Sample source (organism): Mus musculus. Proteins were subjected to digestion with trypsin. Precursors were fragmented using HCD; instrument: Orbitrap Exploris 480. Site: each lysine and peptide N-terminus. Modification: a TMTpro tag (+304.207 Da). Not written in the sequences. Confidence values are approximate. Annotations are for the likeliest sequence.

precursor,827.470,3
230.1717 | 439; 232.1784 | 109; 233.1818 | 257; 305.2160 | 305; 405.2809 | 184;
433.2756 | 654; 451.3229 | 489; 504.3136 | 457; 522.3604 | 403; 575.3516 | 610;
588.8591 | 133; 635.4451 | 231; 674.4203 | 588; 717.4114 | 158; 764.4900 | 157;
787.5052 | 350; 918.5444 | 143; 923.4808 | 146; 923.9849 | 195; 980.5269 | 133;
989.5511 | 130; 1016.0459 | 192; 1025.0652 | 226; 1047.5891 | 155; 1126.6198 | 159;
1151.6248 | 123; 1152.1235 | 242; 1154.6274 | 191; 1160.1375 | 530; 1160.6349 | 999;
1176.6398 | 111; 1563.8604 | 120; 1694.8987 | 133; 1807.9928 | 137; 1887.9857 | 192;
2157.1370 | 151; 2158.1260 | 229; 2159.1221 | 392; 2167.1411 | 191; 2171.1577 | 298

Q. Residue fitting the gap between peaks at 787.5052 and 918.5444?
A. The gap equals 131.0392 and corresponds to methionine (M), which has a residue mass of 131.0405.

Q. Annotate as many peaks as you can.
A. 451.3229 -> y1 | 522.3604 -> y2 | 635.4451 -> y3 | 764.4900 -> y4 | 588.8591 -> y7(2+) | 717.4114 -> y9(2+) | 433.2756 -> b1 | 504.3136 -> b2 | 575.3516 -> b3 | 674.4203 -> b4 | 787.5052 -> b5 | 918.5444 -> b6 | 1047.5891 -> b7 | 923.4808 -> b13(2+) | 980.5269 -> y14-NH3(2+) | 1016.0459 -> y15-NH3(2+) | 405.2809 -> a1 | 305.2160 -> tag ion | 923.9849 -> b13(2+) 13C

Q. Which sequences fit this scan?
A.
1. QAAVLMEQERQQEIAK [0.99]

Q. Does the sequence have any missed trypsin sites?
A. 1 left uncut: after R10.